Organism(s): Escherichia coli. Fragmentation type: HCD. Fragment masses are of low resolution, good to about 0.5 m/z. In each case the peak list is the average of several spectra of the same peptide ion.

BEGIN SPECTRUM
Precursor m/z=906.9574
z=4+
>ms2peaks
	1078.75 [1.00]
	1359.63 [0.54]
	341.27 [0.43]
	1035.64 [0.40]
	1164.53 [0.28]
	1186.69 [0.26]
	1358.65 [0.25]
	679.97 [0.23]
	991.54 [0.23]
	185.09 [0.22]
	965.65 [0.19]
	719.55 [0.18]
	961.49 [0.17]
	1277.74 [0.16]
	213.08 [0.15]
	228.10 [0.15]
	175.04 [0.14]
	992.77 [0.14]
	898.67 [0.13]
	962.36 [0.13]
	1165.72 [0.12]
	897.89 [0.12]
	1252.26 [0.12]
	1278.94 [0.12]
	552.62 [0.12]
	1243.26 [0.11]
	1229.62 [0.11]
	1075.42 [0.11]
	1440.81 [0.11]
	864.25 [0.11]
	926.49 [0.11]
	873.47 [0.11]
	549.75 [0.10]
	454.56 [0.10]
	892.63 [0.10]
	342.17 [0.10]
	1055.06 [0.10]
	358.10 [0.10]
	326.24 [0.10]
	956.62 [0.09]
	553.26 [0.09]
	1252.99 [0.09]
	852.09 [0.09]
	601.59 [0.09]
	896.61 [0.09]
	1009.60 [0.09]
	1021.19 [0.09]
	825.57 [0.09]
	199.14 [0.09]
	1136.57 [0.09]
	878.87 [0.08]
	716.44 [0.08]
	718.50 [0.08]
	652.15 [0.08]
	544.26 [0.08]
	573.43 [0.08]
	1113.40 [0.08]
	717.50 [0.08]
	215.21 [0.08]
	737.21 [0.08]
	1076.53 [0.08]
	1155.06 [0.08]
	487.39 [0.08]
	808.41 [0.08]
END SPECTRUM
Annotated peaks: {"175.04": "y1", "1035.64": "y8", "1164.53": "y9", "1277.74": "y10", "1440.81": "y11", "965.65": "y16(2+)", "1078.75": "y18(2+)", "719.55": "y18(3+)", "1186.69": "y20(2+)", "1252.26": "y21(2+)", "1359.63": "y23(2+)", "213.08": "b2", "326.24": "b3", "1009.60": "b10", "808.41": "y6-17", "991.54": "b10-18", "185.09": "a2", "1165.72": "y9 iso1", "1278.94": "y10 iso1"}
Top hit: VILVNSNPATIMTDPEMADATYIEPIHWEVVR (99%)
Chemical formula: C162H254N40O50S2; Cleavages seen: 13 of 31; From protein: Carbamoyl phosphate synthase large chain (carB, P00968); Protein positions: 44-75; Species: Escherichia coli